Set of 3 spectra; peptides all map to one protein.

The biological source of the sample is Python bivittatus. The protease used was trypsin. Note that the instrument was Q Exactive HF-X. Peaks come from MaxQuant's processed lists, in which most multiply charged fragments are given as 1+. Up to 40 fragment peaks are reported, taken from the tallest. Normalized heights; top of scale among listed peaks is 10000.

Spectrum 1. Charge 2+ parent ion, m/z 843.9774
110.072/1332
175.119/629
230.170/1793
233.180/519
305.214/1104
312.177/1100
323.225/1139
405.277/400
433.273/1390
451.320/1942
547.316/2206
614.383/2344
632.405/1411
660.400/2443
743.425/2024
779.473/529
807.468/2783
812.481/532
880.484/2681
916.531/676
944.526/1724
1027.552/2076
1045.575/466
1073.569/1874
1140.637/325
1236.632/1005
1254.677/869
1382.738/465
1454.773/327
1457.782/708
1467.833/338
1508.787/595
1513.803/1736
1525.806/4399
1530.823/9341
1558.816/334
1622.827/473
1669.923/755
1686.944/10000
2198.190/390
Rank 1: [TMTpro]-QNIFHEYK[TMTpro] (0.99)
Ion assignments: p = 1686.94, b4 = 807.47, y4 = 880.48, b3 = 660.40, y2 = 614.38, b2 = 547.32, y5 = 1027.55, y3 = 743.43, y1 = 451.32, b6 = 1073.57, b5 = 944.53, a3 = 632.41, b1 = 433.27, imm H = 110.07, cleaved tag = 305.21, b7 = 1236.63, y7 = 1254.68, a5 = 916.53, a4 = 779.47, a6 = 1045.58, a1 = 405.28, y6 = 1140.64

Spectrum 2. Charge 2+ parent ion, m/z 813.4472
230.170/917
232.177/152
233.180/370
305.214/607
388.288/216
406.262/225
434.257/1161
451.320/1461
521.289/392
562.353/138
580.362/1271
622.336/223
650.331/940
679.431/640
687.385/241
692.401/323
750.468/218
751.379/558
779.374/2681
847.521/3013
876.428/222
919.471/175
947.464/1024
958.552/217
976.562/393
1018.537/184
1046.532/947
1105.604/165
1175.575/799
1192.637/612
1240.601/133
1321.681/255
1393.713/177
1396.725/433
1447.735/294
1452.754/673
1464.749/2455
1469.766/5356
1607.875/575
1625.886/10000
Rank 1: [TMTpro]-ESEEPAVEK[TMTpro] (0.99)
Ion assignments: p = 1625.89, y5 = 847.52, b4 = 779.37, y1 = 451.32, y2 = 580.36, b1 = 434.26, b6 = 947.46, b7 = 1046.53, b3 = 650.33, b8 = 1175.58, y3 = 679.43, y8 = 1192.64, cleaved tag = 305.21, a4 = 751.38, y6 = 976.56, b2 = 521.29, a1 = 406.26, a3 = 622.34, b5 = 876.43, y4 = 750.47, y6-H2O = 958.55, a7 = 1018.54, a6 = 919.47, y7 = 1105.60, y2-H2O = 562.35

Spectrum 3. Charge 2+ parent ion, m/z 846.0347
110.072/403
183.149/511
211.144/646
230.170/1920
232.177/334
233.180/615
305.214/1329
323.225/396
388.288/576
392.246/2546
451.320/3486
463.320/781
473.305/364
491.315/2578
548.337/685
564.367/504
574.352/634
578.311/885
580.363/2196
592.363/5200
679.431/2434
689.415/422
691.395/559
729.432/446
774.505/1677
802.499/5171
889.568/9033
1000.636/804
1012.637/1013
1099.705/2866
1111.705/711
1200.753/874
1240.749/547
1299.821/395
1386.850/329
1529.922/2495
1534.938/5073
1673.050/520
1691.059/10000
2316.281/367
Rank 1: [TMTpro]-SVTPIPIVEK[TMTpro] (0.99)
Ion assignments: p = 1691.06, y5 = 889.57, b3 = 592.36, b5 = 802.50, y1 = 451.32, y7 = 1099.71, b2 = 491.32, b1 = 392.25, y3 = 679.43, y2 = 580.36, y4-H2O = 774.51, cleaved tag = 305.21, b7 = 1012.64, y8 = 1200.75, a2 = 463.32, b8 = 1111.71, int PI = 211.14, b3-H2O = 574.35, b9 = 1240.75, int PI-CO = 183.15, a3 = 564.37, b4 = 689.42, y9 = 1299.82, b2-H2O = 473.31

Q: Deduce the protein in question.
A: Xin actin-binding repeat-containing protein 2 (XIRP2, A0A9F2R0K0).